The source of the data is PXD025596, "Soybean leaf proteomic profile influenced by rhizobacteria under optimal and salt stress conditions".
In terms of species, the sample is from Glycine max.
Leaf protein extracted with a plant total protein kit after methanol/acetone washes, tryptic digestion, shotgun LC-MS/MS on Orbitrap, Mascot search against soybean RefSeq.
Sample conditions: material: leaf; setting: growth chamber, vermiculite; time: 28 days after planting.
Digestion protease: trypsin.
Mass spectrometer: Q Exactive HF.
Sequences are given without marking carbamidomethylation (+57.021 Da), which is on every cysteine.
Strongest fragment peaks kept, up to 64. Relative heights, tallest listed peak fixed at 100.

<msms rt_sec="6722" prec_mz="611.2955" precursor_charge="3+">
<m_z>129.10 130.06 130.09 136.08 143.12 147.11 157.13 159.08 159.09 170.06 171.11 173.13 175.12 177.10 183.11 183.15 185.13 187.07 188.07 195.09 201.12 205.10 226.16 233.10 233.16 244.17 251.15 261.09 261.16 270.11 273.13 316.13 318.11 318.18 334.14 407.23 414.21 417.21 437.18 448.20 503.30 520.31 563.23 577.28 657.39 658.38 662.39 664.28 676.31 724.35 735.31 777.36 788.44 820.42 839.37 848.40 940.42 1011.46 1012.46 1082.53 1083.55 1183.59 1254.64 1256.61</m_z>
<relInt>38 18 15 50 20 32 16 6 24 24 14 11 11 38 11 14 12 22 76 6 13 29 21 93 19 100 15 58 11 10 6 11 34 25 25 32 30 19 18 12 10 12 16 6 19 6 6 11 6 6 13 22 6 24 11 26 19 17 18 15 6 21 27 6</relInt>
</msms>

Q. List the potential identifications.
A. MEGFIATDFYHLYPK (99%)

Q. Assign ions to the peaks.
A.
147.11: y1+
244.17: y2+
407.23: y3+
520.31: y4+
1082.53: y8+
1183.59: y9+
1254.64: y10+
261.09: b2+
318.11: b3+
1012.46: b9+
129.10: y1-H2O+
130.09: y1-NH3+
226.16: y2-H2O+
233.10: a2+
316.13: internal-EGF-H2O
318.18: internal-GFI
334.14: internal-EGF
414.21: internal-YHL
448.20: internal-FYH
563.23: internal-DFYH
136.08: imm. Y

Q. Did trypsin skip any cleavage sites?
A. No missed cleavages.